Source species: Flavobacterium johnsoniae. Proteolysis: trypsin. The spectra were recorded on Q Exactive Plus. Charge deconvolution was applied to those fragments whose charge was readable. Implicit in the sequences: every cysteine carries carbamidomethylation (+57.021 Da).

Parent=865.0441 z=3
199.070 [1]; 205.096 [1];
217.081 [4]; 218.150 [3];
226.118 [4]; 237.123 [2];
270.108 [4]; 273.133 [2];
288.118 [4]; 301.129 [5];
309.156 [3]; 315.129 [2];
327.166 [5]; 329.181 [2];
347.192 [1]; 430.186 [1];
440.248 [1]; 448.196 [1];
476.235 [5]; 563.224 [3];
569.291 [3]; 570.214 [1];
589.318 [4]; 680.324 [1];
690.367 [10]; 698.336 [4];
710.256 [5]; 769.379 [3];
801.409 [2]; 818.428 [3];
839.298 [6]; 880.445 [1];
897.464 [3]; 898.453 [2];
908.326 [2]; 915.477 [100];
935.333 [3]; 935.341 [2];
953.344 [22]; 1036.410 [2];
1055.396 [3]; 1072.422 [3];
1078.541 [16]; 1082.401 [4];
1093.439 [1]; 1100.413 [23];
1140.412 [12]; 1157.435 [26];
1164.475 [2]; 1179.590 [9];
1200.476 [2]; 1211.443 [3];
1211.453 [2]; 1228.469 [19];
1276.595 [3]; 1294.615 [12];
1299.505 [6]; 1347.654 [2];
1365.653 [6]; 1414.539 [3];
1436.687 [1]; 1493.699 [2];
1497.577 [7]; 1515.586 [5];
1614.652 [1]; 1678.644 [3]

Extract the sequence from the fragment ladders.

With m/z 865.0441 and charge 3+, the precursor has a neutral mass of 2592.110 Da.

In the y series, reading runs from the C-terminus and begins at water plus a proton (19.018):
y2 218.150: +199.132 = a gap that could be A + K
y3 347.192: +129.042 = E
y4 476.235: +129.043 = E
y5 589.318: +113.083 = L/I
y6 690.367: +101.049 = T
y7 818.428: +128.061 = Q
y8 915.477: +97.049 = P
y9 1078.541: +163.064 = Y
y10 1179.590: +101.049 = T
y11 1294.615: +115.025 = D
y12 1365.653: +71.038 = A
y13 1436.687: +71.034 = A
y14 1493.699: +57.012 = G
Step from the last y ion to MH+: 1099.42 = a gap, not read here

From the N-terminus, the b series, with one proton (1.007) as its origin:
b2 301.129: +300.122 = a gap that could be H + Y, or N + W
b3 448.196: +147.067 = F
b4 563.224: +115.028 = D
b5 710.256: +147.032 = M(+15.99)
b6 839.298: +129.042 = E
b7 953.344: +114.046 = N
b8 1100.413: +147.069 = F
b9 1157.435: +57.022 = G
b10 1228.469: +71.034 = A
b11 1299.505: +71.036 = A
b12 1414.539: +115.034 = D
b13 1515.586: +101.047 = T
b14 1678.644: +163.058 = Y

These singly charged ions give only part of the sequence: [gap 300.122]FDM[Oxidation]ENFGAADTYPQTLEE[gap 199.132]. Read L as L or I.

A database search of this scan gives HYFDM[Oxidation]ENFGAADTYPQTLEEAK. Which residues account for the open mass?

HY weighs 300.122, for the gap of 300.122.
AK weighs 199.132, for the gap of 199.132.
The whole peptide comes to 2592.111 Da, against 2592.110 measured.

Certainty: confident, 99%
Ions assigned:
199.070 DT-H2O internal
205.096 FG internal
217.081 DT internal
218.150 y2
226.118 PQ internal
270.108 ADT-H2O internal
273.133 a2
288.118 ADT internal
301.129 b2
309.156 PQT-H2O internal
315.129 GAAD internal
327.166 PQT internal
329.181 y3-H2O
347.192 y3
430.186 b3-H2O
440.248 PQTL internal
448.196 b3
476.235 y4
563.224 b4
569.291 PQTLE internal
570.214 b9-H2O^2
589.318 y5
690.367 y6
698.336 PQTLEE internal
710.256 b5
818.428 y7
839.298 b6
897.464 y8-H2O
898.453 y8-NH3
915.477 y8
935.333 b7-H2O
953.344 b7
1036.410 b8-CH4SO
1072.422 a8
1078.541 y9
1082.401 b8-H2O
1093.439 b9-CH4SO
1100.413 b8
1140.412 b9-NH3
1157.435 b9
1164.475 b10-CH4SO
1179.590 y10
1200.476 a10
1211.443 b10-NH3
1228.469 b10
1276.595 y11-H2O
1294.615 y11
1299.505 b11
1365.653 y12
1414.539 b12
1436.687 y13
1493.699 y14
1497.577 b13-H2O
1515.586 b13
1614.652 b14-CH4SO
1678.644 b14